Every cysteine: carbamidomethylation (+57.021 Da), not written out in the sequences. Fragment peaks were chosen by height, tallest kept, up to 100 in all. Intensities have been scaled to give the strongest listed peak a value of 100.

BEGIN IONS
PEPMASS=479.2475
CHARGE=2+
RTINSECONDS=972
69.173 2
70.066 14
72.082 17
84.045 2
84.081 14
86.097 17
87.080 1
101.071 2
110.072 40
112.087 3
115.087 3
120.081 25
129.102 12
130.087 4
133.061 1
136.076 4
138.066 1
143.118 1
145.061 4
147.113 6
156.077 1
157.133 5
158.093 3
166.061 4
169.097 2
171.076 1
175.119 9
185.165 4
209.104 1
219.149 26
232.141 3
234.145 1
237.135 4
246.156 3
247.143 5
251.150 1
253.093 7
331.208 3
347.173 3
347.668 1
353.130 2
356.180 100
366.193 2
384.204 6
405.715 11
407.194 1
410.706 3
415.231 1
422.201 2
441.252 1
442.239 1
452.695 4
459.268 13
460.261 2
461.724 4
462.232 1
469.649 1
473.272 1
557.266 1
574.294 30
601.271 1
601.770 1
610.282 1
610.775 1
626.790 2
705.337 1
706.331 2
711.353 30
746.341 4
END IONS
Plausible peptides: {"FVHDQVGR": "99%"}
Modifications: none
Chemical formula: C42H64N14O12
Theoretical neutral mass: 956.4828 Da
Mass error: -2.5 ppm
Bond coverage: 7 of 7
Observed mass: 956.480 Da
Labelled peaks:
- y1, 175.119
- y2, 232.141
- y3, 331.208
- y4, 459.268
- y5, 574.294
- y6, 711.353
- y6++, 356.180
- y7++, 405.715
- b2, 247.143
- b3, 384.204
- y1-NH3, 158.093
- y4-NH3, 442.239
- y5-NH3, 557.266
- y6-H2O++, 347.173
- y6-NH3++, 347.668
- b3-H2O, 366.193
- a2, 219.149
- int(VH), 237.135
- int(HD), 253.093
- imm. V, 72.082
- imm. Q-NH3, 84.045
- imm. Q, 101.071
- imm. H, 110.072
- imm. R-NH3, 112.087
- imm. F, 120.081

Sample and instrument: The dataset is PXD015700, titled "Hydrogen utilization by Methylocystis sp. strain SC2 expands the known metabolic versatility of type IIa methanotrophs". Taxonomy: Methylocystis hydrogenophila. Sample conditions: strain: SC2; material: cells. Digested with trypsin. MS instrument: Q Exactive.